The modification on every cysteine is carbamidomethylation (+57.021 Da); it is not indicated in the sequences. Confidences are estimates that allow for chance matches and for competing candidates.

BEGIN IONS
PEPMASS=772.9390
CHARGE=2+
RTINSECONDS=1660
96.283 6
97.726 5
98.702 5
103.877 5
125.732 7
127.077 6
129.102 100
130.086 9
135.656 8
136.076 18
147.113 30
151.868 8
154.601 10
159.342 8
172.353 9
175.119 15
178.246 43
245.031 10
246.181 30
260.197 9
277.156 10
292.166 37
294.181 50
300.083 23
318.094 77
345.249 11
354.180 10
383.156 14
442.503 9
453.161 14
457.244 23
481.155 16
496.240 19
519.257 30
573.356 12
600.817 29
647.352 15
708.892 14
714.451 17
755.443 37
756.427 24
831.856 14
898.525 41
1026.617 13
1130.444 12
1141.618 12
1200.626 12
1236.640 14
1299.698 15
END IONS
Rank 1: KFQDKPLDEVVVK [almost certain]
Mods: none
Precursor mass error: +1.6 ppm
Matched intensity: 37%
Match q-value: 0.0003
Observed mass: 1543.863 Da
Residues the ladder does not order: F2-D4, P6-D8, E9-V10
Fragment matches: {"147.113": "y1", "246.181": "y2", "345.249": "y3", "573.356": "y5", "898.525": "y8", "1026.617": "y9", "708.892": "y12^2", "519.257": "b4", "647.352": "b5", "1200.626": "b10", "600.817": "b10^2", "1299.698": "b11", "129.102": "y1-H2O", "130.086": "y1-NH3"}

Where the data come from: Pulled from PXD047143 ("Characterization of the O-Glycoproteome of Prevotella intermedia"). The sample analysed here came from Prevotella intermedia ATCC 25611 = DSM 20706. Experimental condition: strain: ATCC 25611. Digestion was done with trypsin. Fragmentation: HCD; instrument: Orbitrap Fusion Lumos.